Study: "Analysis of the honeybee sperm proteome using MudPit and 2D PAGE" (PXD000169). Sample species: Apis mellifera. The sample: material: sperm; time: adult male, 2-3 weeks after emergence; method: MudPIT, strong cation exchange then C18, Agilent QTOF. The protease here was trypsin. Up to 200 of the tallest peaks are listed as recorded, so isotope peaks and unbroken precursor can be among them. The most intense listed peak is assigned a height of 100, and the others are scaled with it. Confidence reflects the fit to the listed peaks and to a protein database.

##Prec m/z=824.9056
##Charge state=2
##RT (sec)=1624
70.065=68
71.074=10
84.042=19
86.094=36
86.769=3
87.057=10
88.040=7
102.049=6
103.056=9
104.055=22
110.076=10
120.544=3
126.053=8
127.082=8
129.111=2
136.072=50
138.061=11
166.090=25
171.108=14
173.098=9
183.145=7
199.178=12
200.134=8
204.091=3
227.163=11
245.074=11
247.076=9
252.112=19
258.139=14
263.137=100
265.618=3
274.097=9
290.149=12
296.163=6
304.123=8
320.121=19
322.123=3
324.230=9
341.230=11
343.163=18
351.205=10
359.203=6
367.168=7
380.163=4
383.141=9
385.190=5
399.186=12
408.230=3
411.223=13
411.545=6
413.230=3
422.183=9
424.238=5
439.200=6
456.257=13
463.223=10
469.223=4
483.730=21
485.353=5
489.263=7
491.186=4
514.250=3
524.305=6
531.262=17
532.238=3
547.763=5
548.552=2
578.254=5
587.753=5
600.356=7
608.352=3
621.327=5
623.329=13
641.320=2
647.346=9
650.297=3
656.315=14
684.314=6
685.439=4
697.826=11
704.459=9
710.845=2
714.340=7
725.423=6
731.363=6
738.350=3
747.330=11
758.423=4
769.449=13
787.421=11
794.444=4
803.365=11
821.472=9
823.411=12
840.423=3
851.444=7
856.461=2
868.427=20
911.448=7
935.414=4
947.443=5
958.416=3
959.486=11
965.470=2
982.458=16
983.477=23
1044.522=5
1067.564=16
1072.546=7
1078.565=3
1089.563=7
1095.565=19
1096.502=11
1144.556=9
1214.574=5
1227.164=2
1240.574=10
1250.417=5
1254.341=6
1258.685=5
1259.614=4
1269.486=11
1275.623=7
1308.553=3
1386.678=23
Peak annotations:
- 70.065: immonium P
- 84.042: immonium Q-NH3
- 86.094: immonium L/I
- 87.057: immonium N
- 88.040: a1
- 166.090: y1
- 263.137: y2
- 343.163: b3
- 456.257: b4
- 650.297: y5-NH3
- 714.340: b6-NH3
- 731.363: b6
- 840.423: a7
- 868.427: b7
- 965.470: b8-NH3
- 982.458: b8
- 1067.564: a9
- 1078.565: b9-NH3
- 1095.565: b9
- 1240.574: b10-H2O
- 1386.678: b11
Rank 1: DNLLQFHNIYQPF, 0.99
Mods: none; Neutral mass: 1647.797 Da; Cleavage: one end was not made by the enzyme